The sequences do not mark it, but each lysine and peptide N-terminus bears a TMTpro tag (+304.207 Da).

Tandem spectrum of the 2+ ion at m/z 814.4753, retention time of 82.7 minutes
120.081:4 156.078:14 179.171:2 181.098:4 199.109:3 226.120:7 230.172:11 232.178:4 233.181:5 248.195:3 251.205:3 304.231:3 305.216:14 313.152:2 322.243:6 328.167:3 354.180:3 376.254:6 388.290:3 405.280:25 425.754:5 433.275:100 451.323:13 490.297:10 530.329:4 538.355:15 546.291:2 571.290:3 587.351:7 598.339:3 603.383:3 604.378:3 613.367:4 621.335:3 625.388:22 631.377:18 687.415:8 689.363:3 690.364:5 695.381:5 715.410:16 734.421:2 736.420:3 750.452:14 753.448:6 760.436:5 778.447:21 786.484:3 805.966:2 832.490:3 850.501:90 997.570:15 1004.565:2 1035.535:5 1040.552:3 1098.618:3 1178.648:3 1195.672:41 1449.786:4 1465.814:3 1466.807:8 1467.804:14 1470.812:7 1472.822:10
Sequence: QPTFPQSSK
Conf.: high, 99%
Modified residues: only the fixed ones
Monoisotopic mass: 1626.9227 Da
Precursor error: +8.2 ppm
Matched intensity: 71%
Bonds covered: 8 of 8
Protein match: Adenomatous polyposis coli protein (Apc, Q61315)
Species: Mus musculus
Measured neutral mass: 1626.936 Da
Order not fixed by the main ion series: none
Assigned peaks: 120.081 immonium F, 181.098 int(PT-H2O), 199.109 int(PT), 226.120 int(PQ), 305.216 intact tag, 313.152 int(PQS), 405.280 a_1, 425.754 y_5 2+, 433.275 b_1, 451.323 y_1, 530.329 b_2, 538.355 y_2, 571.290 int(PTFPQ), 598.339 y_8 2+, 603.383 a_3, 613.367 b_3-H2O, 625.388 y_3, 631.377 b_3, 736.420 y_4-NH3, 750.452 a_4, 753.448 y_4, 760.436 b_4-H2O, 778.447 b_4, 805.966 p-NH3 2+, 832.490 y_5-H2O, 850.501 y_5, 997.570 y_6, 1098.618 y_7, 1178.648 y_8-NH3, 1195.672 y_8

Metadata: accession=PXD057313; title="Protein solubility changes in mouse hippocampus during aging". Origin (species): Mus musculus. Sample conditions: run type: fraction series; material: hippocampus; fraction: 1. Digested with trypsin. Acquired on Orbitrap Exploris 480 with HCD.